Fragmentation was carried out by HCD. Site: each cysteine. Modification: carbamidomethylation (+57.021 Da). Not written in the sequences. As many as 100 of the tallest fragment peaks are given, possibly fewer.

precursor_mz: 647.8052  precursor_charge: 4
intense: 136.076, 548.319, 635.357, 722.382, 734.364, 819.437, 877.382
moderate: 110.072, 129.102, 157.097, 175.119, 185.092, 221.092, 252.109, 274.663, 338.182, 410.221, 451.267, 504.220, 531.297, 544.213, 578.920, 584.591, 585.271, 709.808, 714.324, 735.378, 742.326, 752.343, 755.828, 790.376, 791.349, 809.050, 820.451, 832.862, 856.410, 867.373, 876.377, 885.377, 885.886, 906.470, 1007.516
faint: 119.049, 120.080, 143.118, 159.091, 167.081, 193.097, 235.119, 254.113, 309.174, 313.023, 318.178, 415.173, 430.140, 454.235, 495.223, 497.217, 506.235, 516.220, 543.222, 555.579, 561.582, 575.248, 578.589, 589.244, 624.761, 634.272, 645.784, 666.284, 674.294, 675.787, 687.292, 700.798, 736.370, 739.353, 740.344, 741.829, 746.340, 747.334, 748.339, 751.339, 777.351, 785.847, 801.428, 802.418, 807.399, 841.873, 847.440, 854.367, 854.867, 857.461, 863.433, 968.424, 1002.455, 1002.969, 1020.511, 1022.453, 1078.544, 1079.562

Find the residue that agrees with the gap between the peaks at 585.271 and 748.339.
Gap: 163.068 | Match: tyrosine (Y) | Residue mass: 163.063

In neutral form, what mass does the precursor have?
2587.192 Da. Working: subtract the proton mass 1.00728 from the m/z, then multiply by 4.

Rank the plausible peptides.
YGIGGHYEPHFDHATSPSSPLYR
Probability: 0.99

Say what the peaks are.
548.319: y4, 136.076: imm. Y, 819.437: y7, 722.382: y6, 635.357: y5, 877.382: b8, 410.221: y7²⁺, 274.663: y4²⁺, 906.470: y8, 1007.516: y9, 221.092: b2, 755.828: b13²⁺, 110.072: imm. H, 876.377: b16-H2O²⁺, 175.119: y1, 752.343: y20³⁺, 585.271: b6, 791.349: b14²⁺, 451.267: y3, 809.050: y22³⁺, 856.410: y15²⁺, 252.109: internal GGH, 885.886: b16²⁺+i, 157.097: internal SP-CO, 185.092: internal SP, 714.324: y18³⁺, 504.220: b13³⁺, 338.182: y2, 885.377: b16²⁺, 531.297: y4-NH3, 832.862: b15-H2O²⁺, 748.339: b7, 1078.544: y10, 309.174: y5-H2O²⁺, 687.292: b12²⁺, 801.428: y7-H2O, 193.097: a2, 415.173: internal GGHY, 120.080: imm. F, 235.119: internal PH, 1002.455: y17²⁺, 561.582: b15³⁺, 968.424: b18-H2O²⁺, 841.873: b15²⁺, 634.272: internal PHFDH, 167.081: internal SP-H2O, 497.217: internal PHFD, 318.178: y5²⁺, 802.418: y7-NH3, 739.353: y13²⁺

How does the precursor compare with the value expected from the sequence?
A theoretical m/z of 647.8043 puts the error at +1.4 ppm.